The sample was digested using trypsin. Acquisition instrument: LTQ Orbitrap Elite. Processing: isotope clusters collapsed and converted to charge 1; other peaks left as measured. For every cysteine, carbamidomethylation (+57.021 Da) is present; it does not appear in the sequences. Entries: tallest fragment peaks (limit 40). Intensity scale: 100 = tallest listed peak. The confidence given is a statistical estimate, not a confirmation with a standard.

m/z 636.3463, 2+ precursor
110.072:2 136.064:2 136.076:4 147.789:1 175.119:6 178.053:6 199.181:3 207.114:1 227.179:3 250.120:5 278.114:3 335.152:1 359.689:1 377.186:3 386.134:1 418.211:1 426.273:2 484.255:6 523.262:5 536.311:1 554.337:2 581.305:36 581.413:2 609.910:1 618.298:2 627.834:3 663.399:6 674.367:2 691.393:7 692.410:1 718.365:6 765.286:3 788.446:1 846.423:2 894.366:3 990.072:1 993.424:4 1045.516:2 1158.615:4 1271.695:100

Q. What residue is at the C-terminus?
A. Arginine (R)

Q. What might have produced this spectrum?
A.
* LLAQQHPPPDR (secure, 99%)

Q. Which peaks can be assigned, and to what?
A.
imm(H)	110.072
y1+	175.119
a2+	199.181
b2+	227.179
y6++	359.689
b4+	426.273
y4+	484.255
y9++	523.262
b5-H2O+	536.311
b5+	554.337
y5+	581.305
p-NH3++	627.834
a6+	663.399
b6-NH3+	674.367
b6+	691.393
y6+	718.365
b7+	788.446
y7+	846.423
y9+	1045.516
y10+	1158.615
p+	1271.695

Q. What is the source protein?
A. Protein PRRC2C (PRRC2C, Q9Y520), residues 412 to 422.